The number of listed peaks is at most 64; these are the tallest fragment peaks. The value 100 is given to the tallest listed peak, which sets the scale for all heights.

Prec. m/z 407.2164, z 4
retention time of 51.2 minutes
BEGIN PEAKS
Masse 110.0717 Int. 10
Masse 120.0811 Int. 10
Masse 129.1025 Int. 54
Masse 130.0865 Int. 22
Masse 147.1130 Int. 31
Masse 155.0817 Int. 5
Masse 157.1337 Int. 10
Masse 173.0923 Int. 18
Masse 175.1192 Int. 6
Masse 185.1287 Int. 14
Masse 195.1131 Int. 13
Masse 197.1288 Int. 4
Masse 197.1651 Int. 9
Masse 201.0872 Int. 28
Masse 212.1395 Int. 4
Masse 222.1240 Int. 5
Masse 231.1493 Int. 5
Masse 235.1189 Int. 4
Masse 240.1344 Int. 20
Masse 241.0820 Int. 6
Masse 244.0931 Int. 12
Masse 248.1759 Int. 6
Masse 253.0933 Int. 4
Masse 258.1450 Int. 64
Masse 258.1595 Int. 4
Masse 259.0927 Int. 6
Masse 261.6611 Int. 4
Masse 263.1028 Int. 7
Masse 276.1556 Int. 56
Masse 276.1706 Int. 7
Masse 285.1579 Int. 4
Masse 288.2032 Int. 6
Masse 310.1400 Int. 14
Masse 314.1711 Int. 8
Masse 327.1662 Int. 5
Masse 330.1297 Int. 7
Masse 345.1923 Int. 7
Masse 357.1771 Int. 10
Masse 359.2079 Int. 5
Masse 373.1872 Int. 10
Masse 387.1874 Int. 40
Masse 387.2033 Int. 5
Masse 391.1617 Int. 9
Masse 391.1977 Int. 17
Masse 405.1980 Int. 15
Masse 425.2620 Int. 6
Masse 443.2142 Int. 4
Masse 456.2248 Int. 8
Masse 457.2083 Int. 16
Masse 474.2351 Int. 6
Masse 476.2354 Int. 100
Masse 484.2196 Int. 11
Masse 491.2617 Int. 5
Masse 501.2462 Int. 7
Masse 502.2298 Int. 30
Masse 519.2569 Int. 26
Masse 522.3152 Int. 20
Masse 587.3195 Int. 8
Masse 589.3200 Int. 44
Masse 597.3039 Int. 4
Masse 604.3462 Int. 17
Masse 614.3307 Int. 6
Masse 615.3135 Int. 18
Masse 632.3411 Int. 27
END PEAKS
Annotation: 110.0717 is imm(H), 175.1192 is y1, 261.6611 is y4^2+, 288.2032 is y2, 425.2620 is y3, 522.3152 is y4
Suggested sequence: APLDHELAQEPHLR [high, 90%]
Chemical formula: C71H112N22O22 | Theoretical neutral mass: 1624.8322 Da | Error: +2.7 ppm | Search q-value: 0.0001 | Species: Mus musculus | Order not shown by the fragments: A1-E10

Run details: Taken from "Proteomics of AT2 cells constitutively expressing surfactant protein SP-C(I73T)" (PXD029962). Derived from Mus musculus. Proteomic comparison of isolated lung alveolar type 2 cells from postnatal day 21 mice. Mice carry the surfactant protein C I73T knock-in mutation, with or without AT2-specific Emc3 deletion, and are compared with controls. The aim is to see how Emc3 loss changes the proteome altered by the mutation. Recorded for this sample: strain: C57BL/6J; material: isolated lung alveolar type 2 cells; genotype: Sftpc I73T knock-in with Emc3 deletion in AT2 cells (I73T/CreERT;Emc3 flox/flox). Enzyme: trypsin. The measurements used Q Exactive HF as the mass spectrometer and HCD for fragmentation.